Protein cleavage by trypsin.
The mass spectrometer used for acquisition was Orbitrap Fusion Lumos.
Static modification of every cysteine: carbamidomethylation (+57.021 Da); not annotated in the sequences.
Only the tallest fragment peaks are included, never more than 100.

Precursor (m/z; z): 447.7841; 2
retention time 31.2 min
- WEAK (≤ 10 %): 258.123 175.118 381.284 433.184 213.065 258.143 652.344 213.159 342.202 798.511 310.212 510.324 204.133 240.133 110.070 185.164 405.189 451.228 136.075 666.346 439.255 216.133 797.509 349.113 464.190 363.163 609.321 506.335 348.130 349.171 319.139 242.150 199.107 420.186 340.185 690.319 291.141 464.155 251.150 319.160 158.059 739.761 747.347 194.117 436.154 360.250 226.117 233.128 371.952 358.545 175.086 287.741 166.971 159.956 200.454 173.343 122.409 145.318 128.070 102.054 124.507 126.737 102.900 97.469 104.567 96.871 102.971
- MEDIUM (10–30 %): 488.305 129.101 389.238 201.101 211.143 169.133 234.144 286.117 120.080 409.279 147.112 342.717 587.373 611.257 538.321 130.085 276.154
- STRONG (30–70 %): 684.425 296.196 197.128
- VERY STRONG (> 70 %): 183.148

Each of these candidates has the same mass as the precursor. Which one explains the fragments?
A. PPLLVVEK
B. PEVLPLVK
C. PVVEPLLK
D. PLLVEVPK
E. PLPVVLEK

Choice E, PLPVVLEK.

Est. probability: 0.99
Interpreted peaks: {"a2": 183.15, "y6": 684.43, "internal PVV": 296.20, "internal PV": 197.13, "y4": 488.31, "y1-H2O": 129.10, "y3": 389.24, "b2": 211.14, "internal PV-CO": 169.13, "internal LPVV": 409.28, "y1": 147.11, "y6++": 342.72, "y5": 587.37, "internal PVVLE": 538.32, "y1-NH3": 130.09, "y2": 276.15, "y2-H2O": 258.14, "internal VL": 213.16, "internal VLE": 342.20, "internal LPV": 310.21, "internal VL-CO": 185.16, "y7": 797.51, "b5": 506.34, "immonium E": 102.05}